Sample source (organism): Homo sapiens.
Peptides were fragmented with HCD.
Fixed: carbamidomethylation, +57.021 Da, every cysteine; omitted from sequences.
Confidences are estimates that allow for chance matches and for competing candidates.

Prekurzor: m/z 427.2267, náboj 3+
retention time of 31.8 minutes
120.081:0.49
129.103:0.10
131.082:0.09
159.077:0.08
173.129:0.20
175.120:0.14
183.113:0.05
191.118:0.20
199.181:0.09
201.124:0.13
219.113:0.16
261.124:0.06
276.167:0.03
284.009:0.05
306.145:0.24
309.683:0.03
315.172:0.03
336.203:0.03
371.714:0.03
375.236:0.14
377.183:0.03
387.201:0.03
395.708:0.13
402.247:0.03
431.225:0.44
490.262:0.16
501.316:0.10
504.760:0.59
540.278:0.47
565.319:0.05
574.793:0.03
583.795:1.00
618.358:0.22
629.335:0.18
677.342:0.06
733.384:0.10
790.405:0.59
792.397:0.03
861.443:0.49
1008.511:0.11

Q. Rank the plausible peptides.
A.
1. ISAFAGDKDVTR | 0.99

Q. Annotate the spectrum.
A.
- 175.120: y1
- 276.167: y2
- 375.236: y3
- 618.358: y5
- 309.683: y5++
- 733.384: y6
- 861.443: y8
- 431.225: y8++
- 1008.511: y9
- 504.760: y9++
- 540.278: y10++
- 583.795: y11++
- 201.124: b2
- 490.262: b5
- 790.405: b8
- 395.708: b8++
- 574.793: y11-H2O++
- 183.113: b2-H2O
- 173.129: a2
- 131.082: int SA-CO
- 159.077: int SA
- 191.118: int AF-CO
- 219.113: int AF
- 306.145: int SAF
- 377.183: int SAFA
- 120.081: F immonium

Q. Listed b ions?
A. b2, b5 and b8.